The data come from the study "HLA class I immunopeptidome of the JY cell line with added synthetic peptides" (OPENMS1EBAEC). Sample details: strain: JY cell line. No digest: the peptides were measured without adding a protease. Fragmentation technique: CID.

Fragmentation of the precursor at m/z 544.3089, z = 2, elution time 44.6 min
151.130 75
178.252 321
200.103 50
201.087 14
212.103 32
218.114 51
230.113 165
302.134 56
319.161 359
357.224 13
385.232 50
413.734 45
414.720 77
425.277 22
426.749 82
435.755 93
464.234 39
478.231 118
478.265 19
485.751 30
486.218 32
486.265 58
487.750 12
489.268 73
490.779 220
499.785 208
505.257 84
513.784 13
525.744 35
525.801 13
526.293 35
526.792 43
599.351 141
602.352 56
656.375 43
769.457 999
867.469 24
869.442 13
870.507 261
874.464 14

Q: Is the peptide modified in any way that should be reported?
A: Modifications to report: none.

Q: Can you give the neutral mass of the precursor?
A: It comes to 1086.603 Da, via (m/z − 1.00728) × 2.

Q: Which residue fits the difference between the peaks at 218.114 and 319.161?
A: Peak-to-peak difference 101.047; matches threonine (T), residue mass 101.048.

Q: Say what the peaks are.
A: y2 +QA (218.114) | y3 +T (319.161) | y5 +GI (489.268) | y6 +L (602.352) | b3 +RLS (357.224) | b4 +E (486.265) | b5 +L (599.351) | b6 +G (656.375) | b7 +I (769.457) | b7 2+ (385.232) | b8 +T (870.507) | b8 2+ (435.755) | b9 2+ +Q (499.785) | y2-H2O (200.103) | y2-NH3 (201.087) | y3-NH3 (302.134) | b8-H2O 2+ (426.749) | b9-H2O 2+ (490.779) | internal TQ-H2O (212.103) | internal TQ (230.113)

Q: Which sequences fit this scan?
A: RLSELGITQA (confident, 99%)